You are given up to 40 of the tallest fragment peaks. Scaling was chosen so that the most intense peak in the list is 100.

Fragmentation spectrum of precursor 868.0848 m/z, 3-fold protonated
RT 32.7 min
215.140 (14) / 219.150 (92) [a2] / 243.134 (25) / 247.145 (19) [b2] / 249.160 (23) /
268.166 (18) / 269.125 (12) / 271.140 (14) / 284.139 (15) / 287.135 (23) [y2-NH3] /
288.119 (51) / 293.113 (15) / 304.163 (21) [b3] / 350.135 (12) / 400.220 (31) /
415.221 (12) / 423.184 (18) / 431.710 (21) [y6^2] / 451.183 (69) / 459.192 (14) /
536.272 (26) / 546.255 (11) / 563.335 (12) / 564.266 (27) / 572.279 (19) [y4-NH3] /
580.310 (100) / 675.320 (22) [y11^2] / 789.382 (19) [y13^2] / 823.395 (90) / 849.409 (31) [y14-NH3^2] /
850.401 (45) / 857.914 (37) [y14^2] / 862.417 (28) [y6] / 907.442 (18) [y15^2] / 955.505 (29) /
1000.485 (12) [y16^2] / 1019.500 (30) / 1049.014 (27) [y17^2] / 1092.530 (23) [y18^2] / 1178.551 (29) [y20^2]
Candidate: FVGDSPWVHLDIASTDWSERER (confidence 90%)
Chemical formula: C116H168N32O37; Matched intensity: 38%; From protein: Probable cytosol aminopeptidase (pepA, A0A0K2G6Y2); Position in protein: 457-478; Measured neutral mass: 2601.233 Da

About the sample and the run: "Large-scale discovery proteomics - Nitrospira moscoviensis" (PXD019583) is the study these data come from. The sample was prepared from Nitrospira moscoviensis. Conditions of this sample: strain: M-1; genome: NZ_CP011801.1; material: cells; medium: NOB mineral salts medium with nitrite; setting: membrane bioreactor, steady state; extract: membrane protein fraction (DDM solubilised). Cleaved with trypsin. Mass spectrometer: Q Exactive.